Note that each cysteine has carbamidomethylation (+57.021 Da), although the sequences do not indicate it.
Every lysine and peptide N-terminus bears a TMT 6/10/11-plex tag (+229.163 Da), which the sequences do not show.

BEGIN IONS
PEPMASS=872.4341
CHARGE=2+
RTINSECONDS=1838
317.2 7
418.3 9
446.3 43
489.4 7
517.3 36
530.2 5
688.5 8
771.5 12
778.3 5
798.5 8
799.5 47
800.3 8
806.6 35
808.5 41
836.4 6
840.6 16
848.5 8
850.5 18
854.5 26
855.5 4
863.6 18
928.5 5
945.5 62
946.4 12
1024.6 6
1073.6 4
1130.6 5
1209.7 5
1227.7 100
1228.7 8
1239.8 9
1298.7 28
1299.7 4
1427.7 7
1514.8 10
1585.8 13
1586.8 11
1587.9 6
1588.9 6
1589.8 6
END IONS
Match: SQ[Deamidated]APGQPGASQWGSR
Match confidence: secure, 99%
PTMs: deamidation on Q2; Monoisotopic mass: 1742.8539 Da; Intensity explained: 67%; Backbone bonds with an ion: 9 of 14; Source protein: DAZ-associated protein 1 (DAZAP1, Q96EP5); Residues: 195-209; Protein's organism: Homo sapiens; Observed mass: 1742.854 Da; Order not shown by the fragments: G8-A9, S10-Q11, W12-R15
Fragment annotation: b1 (317.2), a2 (418.3), b2 (446.3), a3 (489.4), b3 (517.3), a6 (771.5), b6 (799.5), b6+i (800.3), y8 (848.5), precursor-H2O²⁺ (863.6), y9-NH3 (928.5), y9 (945.5), y9+i (946.4), b9 (1024.6), y10 (1073.6), y11 (1130.6), y12-H2O (1209.7), y12 (1227.7), y12+i (1228.7), b11 (1239.8), y13 (1298.7), y13+i (1299.7), y14 (1427.7)

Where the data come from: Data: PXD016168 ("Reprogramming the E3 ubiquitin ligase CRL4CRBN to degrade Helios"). Taxonomy: Homo sapiens. Conditions of this sample: run type: fraction series; strain: Jurkat; material: cells; health: T-cell acute lymphoblastic leukemia cell line; time: 4 hours; tmt channels: vehicle (DMSO) x3, ALV1 1 µM, ALV2 1 µM; fraction: 18. The digest was prepared with trypsin. Fragmentation was carried out by CID, with Orbitrap Fusion Lumos as the instrument. Expect fragment mass errors of up to 0.5 m/z.